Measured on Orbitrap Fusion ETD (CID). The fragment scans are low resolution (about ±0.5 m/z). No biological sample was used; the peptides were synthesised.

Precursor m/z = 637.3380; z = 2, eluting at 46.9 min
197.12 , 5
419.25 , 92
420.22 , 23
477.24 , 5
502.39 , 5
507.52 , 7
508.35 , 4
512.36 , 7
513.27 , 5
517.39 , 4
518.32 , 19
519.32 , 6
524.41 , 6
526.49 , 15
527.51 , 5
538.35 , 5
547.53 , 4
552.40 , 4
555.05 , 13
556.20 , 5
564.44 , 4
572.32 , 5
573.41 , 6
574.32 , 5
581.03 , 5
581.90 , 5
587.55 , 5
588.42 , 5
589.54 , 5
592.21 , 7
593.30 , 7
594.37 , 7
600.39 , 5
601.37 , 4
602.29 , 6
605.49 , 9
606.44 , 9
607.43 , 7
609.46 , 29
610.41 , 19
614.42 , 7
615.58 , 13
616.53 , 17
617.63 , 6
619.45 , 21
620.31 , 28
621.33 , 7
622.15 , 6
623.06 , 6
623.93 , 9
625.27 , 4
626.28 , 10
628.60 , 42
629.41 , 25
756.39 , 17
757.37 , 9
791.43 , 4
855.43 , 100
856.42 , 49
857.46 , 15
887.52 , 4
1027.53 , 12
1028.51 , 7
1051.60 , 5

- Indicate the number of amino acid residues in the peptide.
  It contains 11 residues.

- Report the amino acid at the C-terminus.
  Phenylalanine, F.

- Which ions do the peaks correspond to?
  419.25 is y4+, 420.22 is y4+ M+1, 518.32 is y5+, 519.32 is y5+ M+1, 526.49 is b9++, 555.05 is b10++, 592.21 is b5-NH3+, 609.46 is b5+, 628.60 is precursor-H2O++, 756.39 is b6+, 757.37 is b6+ M+1, 855.43 is b7+, 856.42 is b7+ M+1, 1027.53 is y9+, 1028.51 is y9+ M+1, 1051.60 is b9+

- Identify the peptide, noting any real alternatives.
  VFKM[Oxidation]SFVPVGF
Match probability: 0.99

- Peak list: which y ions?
  y4, y5 and y9.

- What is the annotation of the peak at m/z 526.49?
  The peak at m/z 526.49 is the ion b9++, which here means the first 9 residues (VFKMSFVPV), charge 2+.

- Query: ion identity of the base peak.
  m/z 855.43, ion b7+, the first 7 residues (VFKMSFV), charge 1+.

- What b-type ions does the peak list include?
  b5, b6, b7, b9 and b10.